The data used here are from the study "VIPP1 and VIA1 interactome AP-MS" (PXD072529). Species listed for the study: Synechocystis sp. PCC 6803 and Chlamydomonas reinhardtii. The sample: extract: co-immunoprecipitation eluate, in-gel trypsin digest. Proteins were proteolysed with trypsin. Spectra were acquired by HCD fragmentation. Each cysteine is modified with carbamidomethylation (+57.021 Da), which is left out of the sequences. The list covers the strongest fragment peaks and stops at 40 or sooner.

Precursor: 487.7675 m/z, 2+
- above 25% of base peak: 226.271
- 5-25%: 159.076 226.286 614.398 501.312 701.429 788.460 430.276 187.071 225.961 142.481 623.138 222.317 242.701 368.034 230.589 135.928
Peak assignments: 159.076 a2, 614.398 y6, 501.312 y5, 701.429 y7, 788.460 y8, 430.276 y4, 187.071 b2
Best hit: DASSLAALAR
Chance of being right: 99%
PTMs: none
Monoisotopic mass: 973.5193 Da
From protein: Protein SirB1 N-terminal domain-containing protein (CHLRE_11g483200v5, A0A2K3D8W6)
Species: Chlamydomonas reinhardtii
Measured neutral mass: 973.520 Da
Order not fixed by the main ion series: D1-A2, A7-R10